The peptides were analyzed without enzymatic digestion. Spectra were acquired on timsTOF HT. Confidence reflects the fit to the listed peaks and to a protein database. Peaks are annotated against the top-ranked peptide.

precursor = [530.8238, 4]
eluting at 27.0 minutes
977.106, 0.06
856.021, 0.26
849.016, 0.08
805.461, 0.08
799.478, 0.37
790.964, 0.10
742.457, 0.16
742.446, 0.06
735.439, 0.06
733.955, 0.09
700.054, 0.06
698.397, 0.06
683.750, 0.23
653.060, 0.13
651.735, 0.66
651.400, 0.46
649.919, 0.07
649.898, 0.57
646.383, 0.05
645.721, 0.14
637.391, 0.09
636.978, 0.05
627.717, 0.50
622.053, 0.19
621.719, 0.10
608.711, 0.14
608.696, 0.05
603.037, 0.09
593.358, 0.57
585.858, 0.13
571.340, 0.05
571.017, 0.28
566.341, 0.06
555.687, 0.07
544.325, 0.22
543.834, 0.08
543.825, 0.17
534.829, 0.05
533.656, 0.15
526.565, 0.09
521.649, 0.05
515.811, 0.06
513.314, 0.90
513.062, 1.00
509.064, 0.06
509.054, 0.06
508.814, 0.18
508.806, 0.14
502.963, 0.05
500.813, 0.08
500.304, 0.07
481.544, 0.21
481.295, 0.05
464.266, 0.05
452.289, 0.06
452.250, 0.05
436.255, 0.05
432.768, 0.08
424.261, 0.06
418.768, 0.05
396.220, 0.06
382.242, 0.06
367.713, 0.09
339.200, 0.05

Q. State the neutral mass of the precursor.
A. By the relation M = (m/z − 1.00728) × 4, M is 2119.266 Da.

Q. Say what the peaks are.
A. 513.062 y19^4+, 513.314 y4-H2O, 651.735 y18^3+ iso1, 593.358 y10^2+, 649.898 y11^2+, 627.717 y17^3+, 651.400 y18^3+, 799.478 y14^2+, 571.017 y15^3+, 856.021 y15^2+, 683.750 y19^3+, 544.325 y9^2+ iso1, 508.814 b11-H2O^2+, 543.825 y9^2+, 742.457 y13^2+, 608.711 y16^3+, 790.964 y14-NH3^2+, 526.565 prec-NH3^4+, 805.461 b9-NH3, 500.304 y8^2+, 452.289 int(PAGIL), 339.200 int(PAGI)

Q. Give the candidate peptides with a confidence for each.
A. APAGILNGKLVSAQIRDRLK (secure, 99%)